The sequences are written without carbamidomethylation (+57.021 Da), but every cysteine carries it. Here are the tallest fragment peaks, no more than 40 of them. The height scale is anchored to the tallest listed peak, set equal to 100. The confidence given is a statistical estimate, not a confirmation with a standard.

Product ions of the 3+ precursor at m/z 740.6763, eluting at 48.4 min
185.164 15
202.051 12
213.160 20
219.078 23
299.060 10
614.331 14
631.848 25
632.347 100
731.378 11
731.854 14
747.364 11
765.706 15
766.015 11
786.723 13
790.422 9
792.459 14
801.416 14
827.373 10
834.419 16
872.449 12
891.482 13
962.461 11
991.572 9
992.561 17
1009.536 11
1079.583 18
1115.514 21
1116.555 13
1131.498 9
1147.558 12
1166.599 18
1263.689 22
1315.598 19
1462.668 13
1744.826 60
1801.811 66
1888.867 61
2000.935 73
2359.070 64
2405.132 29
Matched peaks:
801.416,y_6
872.449,y_7 +A
1115.514,y_9 +NE
1315.598,y_11 +AE
1462.668,y_12 +F
1744.826,y_15 +PGQ
1801.811,y_16 +G
1888.867,y_17 +S
219.078,b_2 +AM(ox)
Top hit: AM(ox)LSGPGQFAENEANEVHFR (prob. 0.90)
Modifications: oxidation on M2; Chemical formula: C95H142N28O32S; Calculated mass: 2219.0066 Da; Explained intensity: 31%; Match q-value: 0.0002; Protein: Elongin-C (EloC, Q7JWD6); Residues: 49-68; Taxon: Drosophila melanogaster; Neutral mass: 2219.007 Da; Order taken from the database: A1-M2, P6-Q8, A10-E11, N12-E13, N15-R20

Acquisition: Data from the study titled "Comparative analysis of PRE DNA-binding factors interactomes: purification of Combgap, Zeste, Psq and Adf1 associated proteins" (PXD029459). The sample comes from Drosophila melanogaster. Experimental condition: strain: S2 cells; material: nuclear extract; extract: immunoprecipitation eluate. Proteins were digested with trypsin. The instrument was Orbitrap Fusion Lumos.